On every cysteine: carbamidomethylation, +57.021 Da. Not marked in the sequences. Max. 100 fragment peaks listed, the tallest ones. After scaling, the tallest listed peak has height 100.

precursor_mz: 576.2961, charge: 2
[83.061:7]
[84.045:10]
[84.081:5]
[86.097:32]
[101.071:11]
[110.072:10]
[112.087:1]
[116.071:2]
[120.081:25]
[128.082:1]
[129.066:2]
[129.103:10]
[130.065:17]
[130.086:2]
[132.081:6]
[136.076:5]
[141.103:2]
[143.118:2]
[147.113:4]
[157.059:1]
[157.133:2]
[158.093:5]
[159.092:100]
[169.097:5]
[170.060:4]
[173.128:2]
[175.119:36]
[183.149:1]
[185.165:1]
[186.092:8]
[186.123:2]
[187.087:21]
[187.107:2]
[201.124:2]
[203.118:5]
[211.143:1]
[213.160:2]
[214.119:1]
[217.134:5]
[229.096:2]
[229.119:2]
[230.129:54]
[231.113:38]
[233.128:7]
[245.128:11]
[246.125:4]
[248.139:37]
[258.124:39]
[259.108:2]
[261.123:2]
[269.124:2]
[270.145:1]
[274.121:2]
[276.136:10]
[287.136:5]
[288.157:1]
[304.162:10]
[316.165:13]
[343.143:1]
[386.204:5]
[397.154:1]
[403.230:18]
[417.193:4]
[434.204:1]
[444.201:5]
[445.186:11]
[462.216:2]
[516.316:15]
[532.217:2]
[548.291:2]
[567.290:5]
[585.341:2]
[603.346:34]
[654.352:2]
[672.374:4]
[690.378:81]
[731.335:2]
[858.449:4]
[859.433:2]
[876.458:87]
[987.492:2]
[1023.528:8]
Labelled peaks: 175.119 y1 +R | 304.162 y2 +E | 403.230 y3 +V | 516.316 y4 +L | 603.346 y5 +S | 690.378 y6 +S | 876.458 y7 +W | 1023.528 y8 +F | 276.136 b2 +QF | 462.216 b3 +W | 158.093 y1-NH3 | 287.136 y2-NH3 | 386.204 y3-NH3 | 585.341 y5-H2O | 672.374 y6-H2O | 858.449 y7-H2O | 859.433 y7-NH3 | 258.124 b2-H2O | 259.108 b2-NH3 | 444.201 b3-H2O | 445.186 b3-NH3 | 532.217 b4-NH3 | 101.071 a1 | 248.139 a2 | 567.290 parent-H2O 2+ | 173.128 internal-SL-CO | 185.165 internal-LV-CO | 201.124 internal-SL | 213.160 internal-LV | 229.119 internal-VE | 246.125 internal-WS-CO | 270.145 internal-SSL-H2O | 274.121 internal-WS | 288.157 internal-SSL | 84.045 immonium E-H2O | 86.097 immonium L/I | 112.087 immonium R-NH3 | 120.081 immonium F | 159.092 immonium W
First choice: QFWSSLVER (secure, 99%)
Mods: none
Molecular formula: C53H78N14O15
Precursor error: +0.5 ppm
Cleavages seen: 8 of 8
Neutral mass: 1150.578 Da

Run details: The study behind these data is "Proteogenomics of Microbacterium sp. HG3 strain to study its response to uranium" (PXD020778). In terms of species, the sample is from Microbacterium sp. Conditions of this sample: strain: HG3. The digestion used trypsin. Acquisition instrument: Q Exactive HF.